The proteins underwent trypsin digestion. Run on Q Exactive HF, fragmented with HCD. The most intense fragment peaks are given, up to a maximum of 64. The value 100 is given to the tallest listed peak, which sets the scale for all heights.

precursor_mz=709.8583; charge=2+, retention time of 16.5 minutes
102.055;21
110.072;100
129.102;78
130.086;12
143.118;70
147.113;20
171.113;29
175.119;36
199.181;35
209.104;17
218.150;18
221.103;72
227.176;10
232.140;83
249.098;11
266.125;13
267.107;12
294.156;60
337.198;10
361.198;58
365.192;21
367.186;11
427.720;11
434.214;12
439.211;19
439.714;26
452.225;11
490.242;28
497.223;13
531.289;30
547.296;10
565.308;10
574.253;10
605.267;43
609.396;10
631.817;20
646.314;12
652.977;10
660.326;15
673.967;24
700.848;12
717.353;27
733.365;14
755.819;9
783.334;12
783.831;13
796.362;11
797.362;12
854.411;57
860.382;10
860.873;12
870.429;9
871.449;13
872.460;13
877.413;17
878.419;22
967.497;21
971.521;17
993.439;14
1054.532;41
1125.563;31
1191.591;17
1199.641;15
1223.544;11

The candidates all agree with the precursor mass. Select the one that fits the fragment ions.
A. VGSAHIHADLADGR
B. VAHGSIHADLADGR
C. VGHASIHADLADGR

VGHASIHADLADGR, listed as C. Per candidate, the matched b and y ions number 11 for A, 13 for B and 15 for C.

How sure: 90%
What each peak is: y1 +R (175.119), y2 +G (232.140), y5 +LAD (531.289), y6 +D (646.314), y7 +A (717.353), y8 +H (854.411), y9 +I (967.497), y10 +S (1054.532), y11 +A (1125.563), y12(2+) +H (631.817), y13(2+) +G (660.326), b3 +VGH (294.156), b4 +A (365.192), b5 +S (452.225), b6 +I (565.308), b5-H2O (434.214), b6-H2O (547.296), b9-H2O (870.429), a2 (129.102), a4 (337.198), precursor-H2O(2+) (700.848), internal HA (209.104), internal GHA (266.125), imm. H (110.072)